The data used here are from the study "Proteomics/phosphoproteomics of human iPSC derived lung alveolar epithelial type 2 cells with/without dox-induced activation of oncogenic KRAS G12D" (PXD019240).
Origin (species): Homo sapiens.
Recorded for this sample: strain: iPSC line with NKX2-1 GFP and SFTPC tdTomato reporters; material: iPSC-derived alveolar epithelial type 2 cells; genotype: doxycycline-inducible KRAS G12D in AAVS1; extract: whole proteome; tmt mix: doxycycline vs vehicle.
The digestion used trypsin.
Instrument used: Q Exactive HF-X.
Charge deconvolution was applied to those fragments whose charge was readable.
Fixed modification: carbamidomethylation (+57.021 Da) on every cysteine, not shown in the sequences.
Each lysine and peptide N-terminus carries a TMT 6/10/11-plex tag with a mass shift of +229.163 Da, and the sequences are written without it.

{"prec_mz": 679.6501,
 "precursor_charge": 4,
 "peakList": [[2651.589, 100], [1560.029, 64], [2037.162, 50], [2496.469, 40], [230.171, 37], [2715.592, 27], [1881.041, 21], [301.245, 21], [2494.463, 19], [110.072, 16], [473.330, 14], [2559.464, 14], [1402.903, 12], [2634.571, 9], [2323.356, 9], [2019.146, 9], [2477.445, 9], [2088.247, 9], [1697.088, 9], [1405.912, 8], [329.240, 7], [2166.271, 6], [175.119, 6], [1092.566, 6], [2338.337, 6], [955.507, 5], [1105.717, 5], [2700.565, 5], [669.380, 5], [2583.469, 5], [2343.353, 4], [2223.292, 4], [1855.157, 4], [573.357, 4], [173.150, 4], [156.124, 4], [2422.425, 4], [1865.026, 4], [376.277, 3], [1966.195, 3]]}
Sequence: VM(+15.99)QEQGTHPKFQKPK, 99%
Mods: oxidation on M2
Calculated mass: 2714.5713 Da
Precursor error: -0.0 ppm
Backbone bonds with an ion: 7 of 14
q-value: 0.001
Protein match: Myosin-9 (MYH9, P35579)
Protein positions: 546-560
Organism: Homo sapiens
Neutral mass: 2714.571 Da
Stretches of unproven order: M2-Q5, G6-T7, P9-K10, F11-K13
Annotated peaks:
m/z 376.277: y1
m/z 473.330: y2
m/z 1105.717: y5
m/z 1560.029: y7
m/z 1697.088: y8
m/z 1855.157: y10
m/z 329.240: b1
m/z 1966.195: y11-NH3
m/z 2223.292: y13-NH3
m/z 2323.356: y14-CH4SO
m/z 669.380: b4-CH4SO
m/z 955.507: b7-CH4SO
m/z 1092.566: b8-CH4SO
m/z 301.245: a1
m/z 2715.592: parent
m/z 110.072: immonium H
m/z 230.171: whole tag